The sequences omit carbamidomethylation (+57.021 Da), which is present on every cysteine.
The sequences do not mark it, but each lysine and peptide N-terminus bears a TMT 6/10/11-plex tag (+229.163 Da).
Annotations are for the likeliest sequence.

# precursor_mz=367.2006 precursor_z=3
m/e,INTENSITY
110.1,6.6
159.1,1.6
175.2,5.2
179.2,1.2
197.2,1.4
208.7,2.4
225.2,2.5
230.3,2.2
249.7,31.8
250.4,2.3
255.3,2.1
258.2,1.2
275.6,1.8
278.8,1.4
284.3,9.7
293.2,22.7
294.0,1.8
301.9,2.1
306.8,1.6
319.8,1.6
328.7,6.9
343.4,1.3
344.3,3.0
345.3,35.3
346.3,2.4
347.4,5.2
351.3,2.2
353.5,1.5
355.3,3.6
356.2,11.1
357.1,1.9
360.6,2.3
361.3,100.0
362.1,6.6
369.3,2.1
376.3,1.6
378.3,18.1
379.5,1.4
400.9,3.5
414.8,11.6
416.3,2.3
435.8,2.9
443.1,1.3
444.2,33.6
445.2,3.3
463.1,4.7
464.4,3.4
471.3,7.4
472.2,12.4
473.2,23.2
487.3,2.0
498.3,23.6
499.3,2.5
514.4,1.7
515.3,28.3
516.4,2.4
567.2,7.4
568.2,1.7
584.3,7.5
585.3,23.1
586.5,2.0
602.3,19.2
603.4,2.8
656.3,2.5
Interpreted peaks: {"imm H": 110.1, "y1": 175.2, "y3^2+": 249.7, "y4-18^2+": 284.3, "y4^2+": 293.2, "y5^2+": 328.7, "b1": 345.3, "y2": 361.3, "y2 isotope": 362.1, "y6^2+": 378.3, "a2": 416.3, "b2": 444.2, "b2 isotope": 445.2, "y3": 498.3, "y3 isotope": 499.3, "b3": 515.3, "b3 isotope": 516.4, "y4": 585.3, "y4 isotope": 586.5, "b4": 602.3, "b4 isotope": 603.4, "y5": 656.3}
Putative peptide: DVASHWR
Probability correct: 99%
Competing matches: none found
Elemental formula: C46[13C]4H75N14[15N]O13
Error: +2.4 ppm
Share of listed intensity explained: 71%
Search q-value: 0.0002
Stretches of unproven order: none

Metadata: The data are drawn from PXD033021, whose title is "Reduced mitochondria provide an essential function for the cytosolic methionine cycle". The sample is from Paratrimastix pyriformis. Sample conditions: material: cells; tmt channels: differential centrifugation subcellular fractions (LOPIT). Digested with trypsin. Which instrument and fragmentation? Orbitrap Fusion and CID. Fragment m/z values are accurate only to about 0.5.